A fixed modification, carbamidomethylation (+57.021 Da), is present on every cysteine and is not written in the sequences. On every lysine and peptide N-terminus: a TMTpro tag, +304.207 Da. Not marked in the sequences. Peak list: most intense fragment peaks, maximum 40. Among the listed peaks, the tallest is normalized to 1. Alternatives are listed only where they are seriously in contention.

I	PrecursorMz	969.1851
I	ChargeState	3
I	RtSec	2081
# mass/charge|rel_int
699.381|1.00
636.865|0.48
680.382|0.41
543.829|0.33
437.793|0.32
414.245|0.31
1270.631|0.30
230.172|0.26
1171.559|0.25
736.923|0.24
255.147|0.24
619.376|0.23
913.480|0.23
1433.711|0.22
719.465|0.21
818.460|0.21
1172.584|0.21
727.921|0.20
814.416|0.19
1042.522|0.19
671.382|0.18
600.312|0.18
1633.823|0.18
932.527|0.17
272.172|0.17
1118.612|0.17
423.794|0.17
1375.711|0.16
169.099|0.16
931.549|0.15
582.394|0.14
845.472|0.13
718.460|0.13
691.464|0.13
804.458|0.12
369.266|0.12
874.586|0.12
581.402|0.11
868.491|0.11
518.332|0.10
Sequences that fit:
1) KHPDADSLYVEEVDVGEAAPR	0.99
Monoisotopic mass: 2904.5114 Da
Precursor mass error: +7.6 ppm
Intensity explained: 72%
Bond coverage: 15 of 20
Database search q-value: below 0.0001
From protein: Aminoacyl tRNA synthase complex-interacting multifunctional protein 1 (Aimp1, P31230)
Observed mass: 2904.533 Da
Order not shown by the fragments: P3-D4, A5-D6, G16-E17, P20-R21
Ion assignments: y(2) 272.172; y(4) 414.245; y(6) 600.312; y(7) 699.381; y(8) 814.416; y(9) 913.480; y(10) 1042.522; y(11) 1171.559; y(12) 1270.631; y(13) 1433.711; y(15) 1633.823; b(1)++ 369.266; b(2) 874.586; b(2)++ 437.793; b(4)++ 543.829; b(6)++ 636.865; b(7)++ 680.382; b(8)++ 736.923; b(9)++ 818.460; b(11)++ 932.527; y(2)-NH3 255.147; b(7)-H2O++ 671.382; b(8)-H2O++ 727.921; int AP 169.099

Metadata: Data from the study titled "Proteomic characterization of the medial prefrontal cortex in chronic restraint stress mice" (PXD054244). Source organism: Mus musculus. Conditions of this sample: material: medial prefrontal cortex. The peptides come from proteins digested with trypsin. Spectrometer: Orbitrap Fusion Lumos.